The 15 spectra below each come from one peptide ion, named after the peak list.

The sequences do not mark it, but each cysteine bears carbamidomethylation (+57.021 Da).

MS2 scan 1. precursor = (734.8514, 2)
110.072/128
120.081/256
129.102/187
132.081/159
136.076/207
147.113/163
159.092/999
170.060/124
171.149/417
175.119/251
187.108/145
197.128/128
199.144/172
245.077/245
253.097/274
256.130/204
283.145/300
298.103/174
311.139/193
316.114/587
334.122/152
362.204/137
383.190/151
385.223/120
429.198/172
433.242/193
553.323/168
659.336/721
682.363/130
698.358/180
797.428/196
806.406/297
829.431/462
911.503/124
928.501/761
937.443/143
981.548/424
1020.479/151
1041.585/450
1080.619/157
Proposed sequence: VVWM(+15.99)MFPEANTK
Chance of being right: 95%
Also possible: nothing close
Identified fragments:
  120.081 imm F
  129.102 y_1-H2O
  147.113 y_1
  159.092 imm W
  171.149 a_2
  199.144 b_2
  362.204 y_3
  385.223 b_3
  433.242 y_4
  659.336 y_6
  806.406 y_7
  937.443 y_8
  1020.479 y_9-CH4SO

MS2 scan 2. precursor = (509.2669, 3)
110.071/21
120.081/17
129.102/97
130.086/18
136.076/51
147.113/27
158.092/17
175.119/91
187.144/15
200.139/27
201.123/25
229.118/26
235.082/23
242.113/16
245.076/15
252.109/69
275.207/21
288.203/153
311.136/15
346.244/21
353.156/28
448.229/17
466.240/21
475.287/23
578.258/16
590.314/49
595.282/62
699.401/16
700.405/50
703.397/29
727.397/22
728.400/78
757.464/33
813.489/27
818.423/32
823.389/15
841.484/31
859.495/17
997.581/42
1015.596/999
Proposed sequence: NHTLEIDLDEAKK
Chance of being right: 99%
Also possible: nothing close
Identified fragments:
  110.071 imm H
  129.102 y_1-H2O
  130.086 y_1-NH3
  147.113 y_1
  235.082 b_2-NH3
  252.109 b_2
  275.207 y_2
  346.244 y_3
  353.156 b_3
  448.229 b_4-H2O
  466.240 b_4
  475.287 y_4
  578.258 b_5-NH3
  590.314 y_5
  595.282 b_5
  703.397 y_6
  818.423 y_7
  823.389 b_7

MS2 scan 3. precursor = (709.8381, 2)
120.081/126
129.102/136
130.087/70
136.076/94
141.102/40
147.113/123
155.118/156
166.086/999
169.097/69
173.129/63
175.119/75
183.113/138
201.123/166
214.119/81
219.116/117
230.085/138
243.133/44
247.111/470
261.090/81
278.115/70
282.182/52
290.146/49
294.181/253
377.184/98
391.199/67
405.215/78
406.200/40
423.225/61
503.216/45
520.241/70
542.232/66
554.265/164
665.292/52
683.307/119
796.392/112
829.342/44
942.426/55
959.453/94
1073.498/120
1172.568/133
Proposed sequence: VM(+15.99)VNYLEMEFK
Chance of being right: 99%
Also possible: nothing close
Identified fragments:
  120.081 imm F
  129.102 y_1-H2O
  130.087 y_1-NH3
  136.076 imm Y
  147.113 y_1
  183.113 b_2-CH4SO
  214.119 int. VN
  219.116 a_2
  243.133 int. LE
  247.111 b_2
  261.090 int. EM
  278.115 int. NY
  282.182 b_3-CH4SO
  294.181 y_2
  377.184 int. VNY
  391.199 int. NYL
  405.215 y_3-H2O
  406.200 y_3-NH3
  423.225 y_3
  503.216 int. LEME
  520.241 int. NYLE
  554.265 y_4
  665.292 y_5-H2O
  683.307 y_5
  796.392 y_6
  942.426 y_7-NH3
  959.453 y_7
  1073.498 y_8
  1172.568 y_9

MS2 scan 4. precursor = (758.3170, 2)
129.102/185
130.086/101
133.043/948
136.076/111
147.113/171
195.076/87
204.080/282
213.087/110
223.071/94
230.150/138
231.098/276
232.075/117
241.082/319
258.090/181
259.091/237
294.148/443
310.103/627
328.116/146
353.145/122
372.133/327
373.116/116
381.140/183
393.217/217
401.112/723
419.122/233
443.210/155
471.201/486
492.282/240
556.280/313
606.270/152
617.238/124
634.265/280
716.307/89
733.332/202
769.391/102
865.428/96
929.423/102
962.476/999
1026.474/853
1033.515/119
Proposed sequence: EECAPCNVYVM(+15.99)K
Chance of being right: 99%
Also possible: nothing close
Identified fragments:
  129.102 y_1-H2O
  130.086 y_1-NH3
  133.043 imm C(cam)
  136.076 imm Y
  147.113 y_1
  230.150 y_2-CH4SO
  231.098 a_2
  241.082 b_2-H2O
  259.091 b_2
  294.148 y_2
  372.133 int. PCN
  393.217 y_3
  401.112 b_3-H2O
  419.122 b_3
  471.201 int. PCNV
  492.282 y_4-CH4SO
  556.280 y_4
  634.265 int. PCNVY
  733.332 int. PCNVYV
  769.391 y_6
  865.428 y_7-CH4SO
  929.423 y_7
  962.476 y_8-CH4SO
  1026.474 y_8
  1033.515 y_9-CH4SO

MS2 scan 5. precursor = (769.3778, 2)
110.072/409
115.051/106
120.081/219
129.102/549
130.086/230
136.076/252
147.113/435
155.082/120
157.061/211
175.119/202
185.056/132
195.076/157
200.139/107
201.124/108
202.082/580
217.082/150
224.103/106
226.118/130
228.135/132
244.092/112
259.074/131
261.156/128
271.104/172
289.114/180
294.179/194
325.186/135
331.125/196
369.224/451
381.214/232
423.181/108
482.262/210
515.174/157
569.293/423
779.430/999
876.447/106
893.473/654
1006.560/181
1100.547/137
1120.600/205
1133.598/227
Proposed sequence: SNSENINPLSTSFK
Chance of being right: 99%
Also possible: nothing close
Identified fragments:
  120.081 imm F
  129.102 y_1-H2O
  130.086 y_1-NH3
  147.113 y_1
  185.056 b_2-NH3
  200.139 int. NI-CO
  201.124 int. LS
  202.082 b_2
  217.082 int. SE
  228.135 int. NI
  244.092 int. EN
  271.104 b_3-H2O
  289.114 b_3
  294.179 y_2
  325.186 int. INP
  331.125 int. NSE
  381.214 y_3
  482.262 y_4
  515.174 b_5-NH3
  569.293 y_5
  779.430 y_7
  876.447 y_8-NH3
  893.473 y_8
  1006.560 y_9
  1120.600 y_10

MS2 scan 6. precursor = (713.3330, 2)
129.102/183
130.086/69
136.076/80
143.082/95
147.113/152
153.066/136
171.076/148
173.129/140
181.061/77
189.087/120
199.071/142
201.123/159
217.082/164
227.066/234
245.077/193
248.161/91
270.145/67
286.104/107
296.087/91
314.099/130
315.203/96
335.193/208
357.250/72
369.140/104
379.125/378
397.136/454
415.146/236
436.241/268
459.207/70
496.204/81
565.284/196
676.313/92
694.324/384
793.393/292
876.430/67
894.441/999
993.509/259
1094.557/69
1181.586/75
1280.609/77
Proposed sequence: EDSTVTVEETSTK
Chance of being right: 99%
Also possible: nothing close
Identified fragments:
  129.102 y_1-H2O
  130.086 y_1-NH3
  147.113 y_1
  171.076 int. ST-H2O
  173.129 int. TV-CO
  189.087 int. ST
  201.123 int. TV
  217.082 a_2
  227.066 b_2-H2O
  245.077 b_2
  248.161 y_2
  314.099 b_3-H2O
  335.193 y_3
  415.146 b_4-H2O
  436.241 y_4
  459.207 int. TVEE
  565.284 y_5
  676.313 y_6-H2O
  694.324 y_6
  793.393 y_7
  876.430 y_8-H2O
  894.441 y_8
  993.509 y_9
  1094.557 y_10
  1181.586 y_11

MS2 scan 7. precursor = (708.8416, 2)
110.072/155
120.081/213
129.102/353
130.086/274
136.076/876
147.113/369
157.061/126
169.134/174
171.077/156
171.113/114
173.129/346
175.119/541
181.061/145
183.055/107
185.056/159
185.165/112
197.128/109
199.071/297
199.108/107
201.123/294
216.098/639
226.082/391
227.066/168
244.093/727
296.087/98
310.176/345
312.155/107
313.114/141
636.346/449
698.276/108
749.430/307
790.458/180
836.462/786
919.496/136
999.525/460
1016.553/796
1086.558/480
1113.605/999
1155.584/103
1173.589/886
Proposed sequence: NESSYSLSNFLR
Chance of being right: 99%
Also possible: nothing close
Identified fragments:
  120.081 imm F
  136.076 imm Y
  173.129 int. SL-CO
  175.119 y_1
  201.123 int. SL
  216.098 a_2
  226.082 b_2-H2O
  227.066 b_2-NH3
  244.093 b_2
  313.114 b_3-H2O
  636.346 y_5
  749.430 y_6
  836.462 y_7
  999.525 y_8
  1086.558 y_9
  1155.584 y_10-H2O
  1173.589 y_10

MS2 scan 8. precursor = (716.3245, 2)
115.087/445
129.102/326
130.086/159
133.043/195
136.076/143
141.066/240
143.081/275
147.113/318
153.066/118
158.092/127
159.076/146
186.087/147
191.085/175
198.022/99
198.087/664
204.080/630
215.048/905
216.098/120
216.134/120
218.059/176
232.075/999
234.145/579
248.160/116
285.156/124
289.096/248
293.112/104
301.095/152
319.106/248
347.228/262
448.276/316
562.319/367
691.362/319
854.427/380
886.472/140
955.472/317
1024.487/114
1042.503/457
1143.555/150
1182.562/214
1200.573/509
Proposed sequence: ACGTSTYENTLSK
Chance of being right: 99%
Also possible: nothing close
Identified fragments:
  129.102 y_1-H2O
  130.086 y_1-NH3
  133.043 imm C(cam)
  136.076 imm Y
  141.066 int. GT-H2O
  147.113 y_1
  159.076 int. GT
  198.087 int. NT-H2O
  204.080 a_2
  216.098 int. NT
  216.134 y_2-H2O
  218.059 int. CG
  232.075 b_2
  234.145 y_2
  289.096 b_3
  293.112 int. YE
  301.095 int. CGT-H2O
  319.106 int. CGT
  347.228 y_3
  448.276 y_4
  562.319 y_5
  691.362 y_6
  854.427 y_7
  955.472 y_8
  1024.487 y_9-H2O
  1042.503 y_9
  1143.555 y_10
  1182.562 y_11-H2O
  1200.573 y_11

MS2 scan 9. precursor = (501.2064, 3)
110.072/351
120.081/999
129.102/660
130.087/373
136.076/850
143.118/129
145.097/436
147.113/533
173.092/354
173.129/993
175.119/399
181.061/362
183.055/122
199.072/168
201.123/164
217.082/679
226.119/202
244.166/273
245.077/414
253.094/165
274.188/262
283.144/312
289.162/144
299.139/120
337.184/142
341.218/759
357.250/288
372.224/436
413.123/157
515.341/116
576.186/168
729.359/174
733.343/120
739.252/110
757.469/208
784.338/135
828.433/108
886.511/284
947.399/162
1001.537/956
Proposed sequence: DEFYYCHDPQK
Chance of being right: 99%
Also possible: nothing close
Identified fragments:
  110.072 imm H
  120.081 imm F
  129.102 y_1-H2O
  130.087 y_1-NH3
  136.076 imm Y
  147.113 y_1
  217.082 a_2
  245.077 b_2
  372.224 y_3
  413.123 int. CHD
  576.186 int. YCHD
  784.338 y_6
  947.399 y_7

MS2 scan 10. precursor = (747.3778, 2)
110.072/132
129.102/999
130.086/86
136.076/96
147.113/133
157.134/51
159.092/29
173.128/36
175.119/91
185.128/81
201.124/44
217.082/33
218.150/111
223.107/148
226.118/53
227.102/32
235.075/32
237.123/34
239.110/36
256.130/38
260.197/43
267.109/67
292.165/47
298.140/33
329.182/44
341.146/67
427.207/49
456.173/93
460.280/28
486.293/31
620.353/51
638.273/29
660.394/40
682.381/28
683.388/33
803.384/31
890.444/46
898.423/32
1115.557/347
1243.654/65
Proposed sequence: SYKPQDDSLLEAK
Chance of being right: 99%
Also possible: nothing close
Identified fragments:
  129.102 y_1-H2O
  130.086 y_1-NH3
  136.076 imm Y
  147.113 y_1
  201.124 y_2-NH3
  218.150 y_2
  223.107 a_2
  329.182 y_3-H2O
  341.146 int. PQD
  456.173 int. PQDD
  460.280 y_4
  660.394 y_6
  890.444 y_8
  1115.557 y_10
  1243.654 y_11

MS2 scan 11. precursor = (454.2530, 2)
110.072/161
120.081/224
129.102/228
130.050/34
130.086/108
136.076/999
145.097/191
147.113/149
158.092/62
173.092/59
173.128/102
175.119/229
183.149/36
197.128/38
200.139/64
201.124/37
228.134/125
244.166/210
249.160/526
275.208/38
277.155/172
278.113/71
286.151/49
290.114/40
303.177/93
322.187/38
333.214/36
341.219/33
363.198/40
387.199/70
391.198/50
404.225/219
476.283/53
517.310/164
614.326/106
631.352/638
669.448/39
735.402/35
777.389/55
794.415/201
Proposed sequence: LYNLTGAR
Chance of being right: 99%
Also possible: nothing close
Identified fragments:
  136.076 imm Y
  158.092 y_1-NH3
  175.119 y_1
  200.139 int. NL-CO
  228.134 int. NL
  249.160 a_2
  277.155 b_2
  278.113 int. YN
  286.151 y_3-NH3
  303.177 y_3
  387.199 y_4-NH3
  391.198 b_3
  404.225 y_4
  517.310 y_5
  614.326 y_6-NH3
  631.352 y_6
  777.389 y_7-NH3
  794.415 y_7

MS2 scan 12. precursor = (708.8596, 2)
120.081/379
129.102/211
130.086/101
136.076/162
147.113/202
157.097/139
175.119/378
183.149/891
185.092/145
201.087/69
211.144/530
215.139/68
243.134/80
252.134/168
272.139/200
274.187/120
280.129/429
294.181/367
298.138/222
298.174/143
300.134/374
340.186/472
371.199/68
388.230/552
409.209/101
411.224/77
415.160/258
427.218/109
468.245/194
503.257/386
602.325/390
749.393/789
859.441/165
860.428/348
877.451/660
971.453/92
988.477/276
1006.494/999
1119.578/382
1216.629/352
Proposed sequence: (+42.01)-ASPLEQFVDNVR
Chance of being right: 99%
Also possible: nothing close
Identified fragments:
  120.081 imm F
  157.097 int. SP-CO
  175.119 y_1
  183.149 int. PL-CO
  185.092 int. SP
  201.087 b_2
  211.144 int. PL
  215.139 int. LE-CO
  243.134 int. LE
  274.187 y_2
  280.129 b_3-H2O
  298.138 b_3
  298.174 int. SPL
  340.186 int. PLE
  371.199 y_3-NH3
  388.230 y_3
  411.224 b_4
  427.218 int. SPLE
  468.245 int. PLEQ
  503.257 y_4
  602.325 y_5
  749.393 y_6
  859.441 y_7-H2O
  860.428 y_7-NH3
  877.451 y_7
  988.477 y_8-H2O
  1006.494 y_8
  1119.578 y_9
  1216.629 y_10

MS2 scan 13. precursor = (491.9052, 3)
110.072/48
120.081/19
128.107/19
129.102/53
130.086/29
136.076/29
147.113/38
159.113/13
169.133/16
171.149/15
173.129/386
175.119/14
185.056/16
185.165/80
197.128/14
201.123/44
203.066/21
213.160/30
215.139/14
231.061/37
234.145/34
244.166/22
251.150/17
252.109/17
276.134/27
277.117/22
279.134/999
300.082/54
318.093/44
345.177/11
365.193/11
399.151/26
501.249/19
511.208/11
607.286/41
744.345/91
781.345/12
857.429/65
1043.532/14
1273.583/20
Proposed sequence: SLDDSVLHNMQSK
Chance of being right: 99%
Also possible: nothing close
Identified fragments:
  110.072 imm H
  129.102 y_1-H2O
  130.086 y_1-NH3
  147.113 y_1
  173.129 a_2
  201.123 b_2
  234.145 y_2
  300.082 int. DDS-H2O
  318.093 int. DDS
  345.177 y_3-NH3
  365.193 int. LHN
  511.208 int. HNMQ
  607.286 y_5
  744.345 y_6
  857.429 y_7
  1043.532 y_9
  1273.583 y_11

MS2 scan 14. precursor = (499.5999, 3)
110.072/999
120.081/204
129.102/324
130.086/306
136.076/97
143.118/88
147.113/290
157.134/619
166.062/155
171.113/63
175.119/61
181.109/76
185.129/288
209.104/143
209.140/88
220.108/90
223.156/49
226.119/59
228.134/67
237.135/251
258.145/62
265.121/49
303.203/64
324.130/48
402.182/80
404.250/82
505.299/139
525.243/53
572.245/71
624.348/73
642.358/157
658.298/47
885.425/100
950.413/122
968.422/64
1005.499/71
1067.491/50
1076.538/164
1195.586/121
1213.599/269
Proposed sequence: AIVHADTFHTTGVK
Chance of being right: 99%
Also possible: nothing close
Identified fragments:
  110.072 imm H
  120.081 imm F
  129.102 y_1-H2O
  130.086 y_1-NH3
  147.113 y_1
  157.134 a_2
  181.109 int. HA-CO
  185.129 b_2
  209.104 int. HA
  209.140 int. VH-CO
  237.135 int. VH
  258.145 int. TGV
  303.203 y_3
  324.130 int. HAD
  404.250 y_4
  505.299 y_5
  624.348 y_6-H2O
  642.358 y_6
  1005.499 y_9
  1076.538 y_10
  1195.586 y_11-H2O
  1213.599 y_11

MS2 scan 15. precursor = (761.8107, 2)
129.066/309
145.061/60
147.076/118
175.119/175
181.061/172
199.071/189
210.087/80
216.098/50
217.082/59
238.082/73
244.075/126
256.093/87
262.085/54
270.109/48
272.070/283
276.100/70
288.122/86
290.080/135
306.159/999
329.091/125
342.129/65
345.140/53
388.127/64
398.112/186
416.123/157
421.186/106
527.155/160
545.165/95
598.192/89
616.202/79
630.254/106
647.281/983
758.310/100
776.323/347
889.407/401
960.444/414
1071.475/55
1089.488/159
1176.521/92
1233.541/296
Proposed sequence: ECGSEALEPEDMR
Chance of being right: 99%
Also possible: nothing close
Identified fragments:
  145.061 int. GS
  175.119 y_1
  199.071 int. SE-H2O
  217.082 int. SE
  262.085 a_2
  272.070 b_2-H2O
  290.080 b_2
  306.159 y_2
  329.091 b_3-H2O
  342.129 int. PED
  345.140 int. GSEA
  416.123 b_4-H2O
  421.186 y_3
  545.165 b_5-H2O
  616.202 b_6-H2O
  630.254 y_5-NH3
  647.281 y_5
  758.310 y_6-H2O
  776.323 y_6
  889.407 y_7
  960.444 y_8
  1071.475 y_9-H2O
  1089.488 y_9
  1176.521 y_10
  1233.541 y_11

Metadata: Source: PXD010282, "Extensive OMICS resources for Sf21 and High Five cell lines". The study's record names Spodoptera frugiperda and Trichoplusia ni. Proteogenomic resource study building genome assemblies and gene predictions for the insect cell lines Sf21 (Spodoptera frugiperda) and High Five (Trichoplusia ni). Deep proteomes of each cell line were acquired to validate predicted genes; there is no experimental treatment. Digest: trypsin. Charge deconvolution was applied to those fragments whose charge was readable.